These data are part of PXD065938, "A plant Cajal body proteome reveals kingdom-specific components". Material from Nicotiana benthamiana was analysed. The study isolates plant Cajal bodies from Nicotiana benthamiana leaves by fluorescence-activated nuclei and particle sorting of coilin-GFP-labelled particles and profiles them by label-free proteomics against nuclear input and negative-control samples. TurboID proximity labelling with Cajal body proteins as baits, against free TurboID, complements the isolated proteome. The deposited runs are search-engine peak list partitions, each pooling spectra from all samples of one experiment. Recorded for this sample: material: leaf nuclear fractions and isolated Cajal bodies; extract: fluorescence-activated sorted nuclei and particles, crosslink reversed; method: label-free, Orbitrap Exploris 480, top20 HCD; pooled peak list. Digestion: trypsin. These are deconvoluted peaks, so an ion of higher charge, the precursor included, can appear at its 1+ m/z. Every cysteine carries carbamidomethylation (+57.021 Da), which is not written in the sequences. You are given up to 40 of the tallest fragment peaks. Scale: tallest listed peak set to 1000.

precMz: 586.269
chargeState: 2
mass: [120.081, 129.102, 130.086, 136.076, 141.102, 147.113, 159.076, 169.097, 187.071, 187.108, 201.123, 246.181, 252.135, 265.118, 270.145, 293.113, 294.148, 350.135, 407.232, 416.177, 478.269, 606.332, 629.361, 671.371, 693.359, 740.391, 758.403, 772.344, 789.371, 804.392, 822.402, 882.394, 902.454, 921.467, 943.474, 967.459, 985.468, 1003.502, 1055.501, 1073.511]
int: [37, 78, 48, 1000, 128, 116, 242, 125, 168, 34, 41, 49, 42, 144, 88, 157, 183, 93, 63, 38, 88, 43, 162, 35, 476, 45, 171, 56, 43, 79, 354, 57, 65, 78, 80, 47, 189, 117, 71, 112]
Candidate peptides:
* DAYESQAIM(+15.99)K (firm)
Formula: C49H78N12O19S
Calculated mass: 1170.5227 Da
Explained intensity: 77%
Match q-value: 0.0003
Measured neutral mass: 1170.523 Da
Stretches of unproven order: D1-A2
Peak annotations:
y(1)-H2O+ 129.102
y(1)-NH3+ 130.086
immonium Y 136.076
y(1)+ 147.113
a(2)+ 159.076
b(2)+ 187.071
internal YE-CO 265.118
internal YE 293.113
y(2)+ 294.148
b(3)+ 350.135
y(3)+ 407.232
internal ESQA 416.177
y(4)+ 478.269
y(5)+ 606.332
y(6)-CH4SO+ 629.361
y(6)+ 693.359
y(7)-CH4SO+ 758.403
y(7)-H2O+ 804.392
y(7)+ 822.402
y(8)-CH4SO+ 921.467
y(8)-H2O+ 967.459
y(8)+ 985.468